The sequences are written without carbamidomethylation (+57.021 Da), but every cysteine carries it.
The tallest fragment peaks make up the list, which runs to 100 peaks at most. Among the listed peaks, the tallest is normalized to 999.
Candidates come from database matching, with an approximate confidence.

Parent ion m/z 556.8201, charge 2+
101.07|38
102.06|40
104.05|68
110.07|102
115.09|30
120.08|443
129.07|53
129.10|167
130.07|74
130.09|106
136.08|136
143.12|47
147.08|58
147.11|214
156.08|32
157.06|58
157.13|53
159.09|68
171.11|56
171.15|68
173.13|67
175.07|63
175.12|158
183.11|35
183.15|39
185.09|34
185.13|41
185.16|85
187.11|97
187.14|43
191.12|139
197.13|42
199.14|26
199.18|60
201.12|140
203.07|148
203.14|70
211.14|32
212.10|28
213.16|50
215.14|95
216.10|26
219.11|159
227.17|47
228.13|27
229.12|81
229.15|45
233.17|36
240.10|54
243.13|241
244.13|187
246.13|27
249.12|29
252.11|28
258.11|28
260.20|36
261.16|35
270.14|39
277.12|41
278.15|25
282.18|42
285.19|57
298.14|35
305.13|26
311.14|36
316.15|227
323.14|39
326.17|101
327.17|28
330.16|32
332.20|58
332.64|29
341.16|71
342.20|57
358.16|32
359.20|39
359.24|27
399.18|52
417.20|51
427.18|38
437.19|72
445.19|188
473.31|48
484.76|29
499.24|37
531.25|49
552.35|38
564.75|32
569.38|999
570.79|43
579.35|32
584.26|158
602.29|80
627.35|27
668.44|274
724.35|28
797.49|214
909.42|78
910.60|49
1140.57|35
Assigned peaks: 175.12 y1 | 359.24 y3 | 569.38 y5 | 285.19 y5^2 | 668.44 y6 | 797.49 y7 | 203.07 b2 | 316.15 b3 | 445.19 b4 | 552.35 y5-NH3 | 298.14 b3-H2O | 427.18 b4-H2O | 175.07 a2 | 417.20 a4 | 282.18 int PIA | 326.17 int EVP | 342.20 int LEV | 358.16 int DLE | 102.06 immonium E
Best candidate: SDLEVPIAIR (firm, 99%)
PTMs: none | Formula: C49H85N13O16 | Calculated monoisotopic mass: 1111.6237 Da | Bond coverage: 6 of 9 | Neutral mass: 1111.626 Da

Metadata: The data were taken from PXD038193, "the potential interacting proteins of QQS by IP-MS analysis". The analysed material came from Arabidopsis thaliana. Experimental condition: material: anthers; time: flower stage 12-15; genotype: QQS overexpression (35S:QQS-GFP); extract: anti-GFP immunoprecipitation. Digested with trypsin. Tandem mass spectra were obtained on LTQ by means of HCD fragmentation.